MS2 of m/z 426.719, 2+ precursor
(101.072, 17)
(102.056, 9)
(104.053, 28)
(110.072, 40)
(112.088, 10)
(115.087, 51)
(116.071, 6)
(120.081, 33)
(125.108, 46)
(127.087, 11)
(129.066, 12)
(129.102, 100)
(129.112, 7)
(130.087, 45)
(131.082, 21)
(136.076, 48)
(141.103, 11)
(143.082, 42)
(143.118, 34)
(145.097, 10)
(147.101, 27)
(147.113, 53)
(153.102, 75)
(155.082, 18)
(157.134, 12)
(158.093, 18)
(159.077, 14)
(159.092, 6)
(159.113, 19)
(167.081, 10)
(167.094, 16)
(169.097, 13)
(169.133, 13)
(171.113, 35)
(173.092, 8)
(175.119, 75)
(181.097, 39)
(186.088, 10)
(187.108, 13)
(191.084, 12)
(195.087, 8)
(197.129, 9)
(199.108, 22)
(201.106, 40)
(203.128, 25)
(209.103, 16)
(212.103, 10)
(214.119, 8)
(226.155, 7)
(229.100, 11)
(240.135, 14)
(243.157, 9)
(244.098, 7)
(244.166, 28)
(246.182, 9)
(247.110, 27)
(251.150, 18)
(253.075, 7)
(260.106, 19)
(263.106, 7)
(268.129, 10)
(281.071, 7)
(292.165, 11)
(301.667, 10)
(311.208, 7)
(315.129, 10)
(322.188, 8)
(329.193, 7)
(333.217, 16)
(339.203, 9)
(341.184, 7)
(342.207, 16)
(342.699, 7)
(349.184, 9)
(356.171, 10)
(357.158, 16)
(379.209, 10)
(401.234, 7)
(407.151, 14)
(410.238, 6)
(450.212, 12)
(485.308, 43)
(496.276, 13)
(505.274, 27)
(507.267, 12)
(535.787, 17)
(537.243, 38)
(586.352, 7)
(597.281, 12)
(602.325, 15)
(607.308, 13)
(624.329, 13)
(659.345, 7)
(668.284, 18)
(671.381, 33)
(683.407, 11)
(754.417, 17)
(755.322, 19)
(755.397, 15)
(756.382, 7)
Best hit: PMQYSVK (tentative, 60%)
Observed mass: 851.423 Da
Explained peaks:
mz,ion
101.07,Imm-Q
104.05,Imm-M
129.10,y1-H2O
130.09,y1-NH3
136.08,Imm-Y
147.11,y1
201.11,a2
229.10,b2
246.18,y2
333.22,y3
357.16,b3
496.28,y4
607.31,y5-NH3
624.33,y5

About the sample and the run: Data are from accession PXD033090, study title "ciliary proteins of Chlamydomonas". Species of origin: Chlamydomonas reinhardtii. Sample conditions: strain: 21gr (CC-1690, mt+); genotype: wild type; material: cilia. The digest was prepared with trypsin. Fragmentation by HCD; spectra measured on Q Exactive HF.